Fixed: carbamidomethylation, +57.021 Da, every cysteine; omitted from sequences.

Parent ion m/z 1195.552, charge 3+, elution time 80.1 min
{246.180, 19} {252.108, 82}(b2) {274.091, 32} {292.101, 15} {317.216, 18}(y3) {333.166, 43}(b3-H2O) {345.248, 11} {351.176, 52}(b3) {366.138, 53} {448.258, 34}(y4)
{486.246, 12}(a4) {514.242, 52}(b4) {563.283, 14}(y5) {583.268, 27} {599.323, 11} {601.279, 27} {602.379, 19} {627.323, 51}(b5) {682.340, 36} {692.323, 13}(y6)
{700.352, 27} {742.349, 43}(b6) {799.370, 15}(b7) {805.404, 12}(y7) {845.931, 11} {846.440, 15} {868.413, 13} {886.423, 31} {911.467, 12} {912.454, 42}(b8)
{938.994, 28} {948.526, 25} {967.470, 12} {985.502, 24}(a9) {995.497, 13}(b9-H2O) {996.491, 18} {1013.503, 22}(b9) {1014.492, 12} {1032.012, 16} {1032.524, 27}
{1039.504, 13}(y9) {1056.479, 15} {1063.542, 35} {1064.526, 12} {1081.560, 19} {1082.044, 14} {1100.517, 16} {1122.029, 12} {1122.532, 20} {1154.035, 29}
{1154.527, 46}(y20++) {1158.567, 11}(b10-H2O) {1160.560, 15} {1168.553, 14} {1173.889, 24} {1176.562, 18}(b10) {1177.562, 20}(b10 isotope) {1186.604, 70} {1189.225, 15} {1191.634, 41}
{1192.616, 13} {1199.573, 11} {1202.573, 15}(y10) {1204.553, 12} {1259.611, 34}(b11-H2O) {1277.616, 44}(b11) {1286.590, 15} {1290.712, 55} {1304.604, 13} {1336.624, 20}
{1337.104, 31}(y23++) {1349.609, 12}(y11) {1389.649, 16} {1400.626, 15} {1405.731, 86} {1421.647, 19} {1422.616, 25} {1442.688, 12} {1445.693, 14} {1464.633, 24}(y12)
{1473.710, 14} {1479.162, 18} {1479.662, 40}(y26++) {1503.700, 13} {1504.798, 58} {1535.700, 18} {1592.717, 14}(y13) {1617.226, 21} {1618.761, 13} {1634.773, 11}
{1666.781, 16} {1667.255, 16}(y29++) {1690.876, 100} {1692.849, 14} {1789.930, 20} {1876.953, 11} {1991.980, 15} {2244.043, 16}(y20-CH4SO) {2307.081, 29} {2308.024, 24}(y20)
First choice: HNVYIN(deam)GITYTPVSSTN(deam)EKDM(ox)YSFLEDMGLK
Reliability: 80%
Alternative assignments: HNVYIN(deam)GITYTPVSSTNEKDM(ox)YSFLEDMGLK isolated at M+1 - 15%
Source protein: Alpha-2-macroglobulin (A2M, P01023)
Protein's organism: Homo sapiens

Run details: The sample was taken from Homo sapiens. Experimental condition: material: depleted plasma; time: baseline; treatment: none (pre-treatment); clinical group: axial spondyloarthritis, non-responder. Cleaved with trypsin. Data were collected on Q Exactive HF.